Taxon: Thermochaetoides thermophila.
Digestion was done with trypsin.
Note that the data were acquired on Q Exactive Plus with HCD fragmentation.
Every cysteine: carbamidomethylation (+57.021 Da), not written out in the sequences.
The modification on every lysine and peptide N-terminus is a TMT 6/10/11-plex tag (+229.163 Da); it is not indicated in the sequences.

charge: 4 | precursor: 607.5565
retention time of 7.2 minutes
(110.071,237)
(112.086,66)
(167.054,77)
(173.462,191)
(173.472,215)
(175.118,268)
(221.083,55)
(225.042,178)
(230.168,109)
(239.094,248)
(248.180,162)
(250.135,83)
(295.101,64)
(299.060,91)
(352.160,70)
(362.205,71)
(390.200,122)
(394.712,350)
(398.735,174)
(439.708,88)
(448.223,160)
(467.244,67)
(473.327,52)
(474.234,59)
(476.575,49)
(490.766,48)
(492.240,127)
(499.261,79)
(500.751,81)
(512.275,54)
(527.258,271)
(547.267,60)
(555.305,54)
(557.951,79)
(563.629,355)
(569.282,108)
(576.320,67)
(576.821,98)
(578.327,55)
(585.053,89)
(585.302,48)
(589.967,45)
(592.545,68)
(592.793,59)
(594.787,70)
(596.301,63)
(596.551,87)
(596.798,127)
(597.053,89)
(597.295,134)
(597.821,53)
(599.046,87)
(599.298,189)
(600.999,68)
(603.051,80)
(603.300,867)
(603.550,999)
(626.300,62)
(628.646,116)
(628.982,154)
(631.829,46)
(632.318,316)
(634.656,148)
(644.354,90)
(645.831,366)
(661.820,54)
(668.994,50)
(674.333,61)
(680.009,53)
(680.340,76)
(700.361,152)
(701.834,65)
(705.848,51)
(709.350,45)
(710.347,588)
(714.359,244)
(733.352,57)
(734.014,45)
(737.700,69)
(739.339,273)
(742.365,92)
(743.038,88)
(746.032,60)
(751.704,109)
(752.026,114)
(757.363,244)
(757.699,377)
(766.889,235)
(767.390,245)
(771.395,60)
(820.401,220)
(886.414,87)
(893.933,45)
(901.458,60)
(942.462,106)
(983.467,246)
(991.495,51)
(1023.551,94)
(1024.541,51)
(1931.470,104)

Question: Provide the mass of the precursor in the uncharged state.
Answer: Evaluating 4 × (m/z − 1.00728) gives 2426.197 Da.

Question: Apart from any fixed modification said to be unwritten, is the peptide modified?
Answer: Negative.

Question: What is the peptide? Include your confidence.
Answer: CHPDRLPANHPDRPQMTR, confident, 99%

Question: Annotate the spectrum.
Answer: immonium H 110.07; immonium R-17 112.09; y1 175.12; whole tag 230.17; a1 362.21; b1 390.20; y6^2 394.71; b5-17^2 439.71; b5^2 448.22; b10^3 476.58; y8-17^2 492.24; a2 499.26; y8^2 500.75; b2 527.26; b12^3 547.27; y14^3 563.63; y9^2 569.28; b13^3 599.30; prec-18^4 603.05; prec-17^4 603.30; prec-17^4 13C 603.55; y10^2 626.30; y5 632.32; b9^2 645.83; y11^2 661.82; b15^3 674.33; y17^3 680.01; y17^3 13C 680.34; y12-17^2 701.83; b10-17^2 705.85; y12^2 710.35; b10^2 714.36; b4 739.34; b17^3 751.70; y13^2 766.89; y13^2 13C 767.39; y6-17 771.40; b12^2 820.40; y7-17 886.41; y15-17^2 893.93; y16-17^2 942.46; y8-17 983.47; b6-17 991.50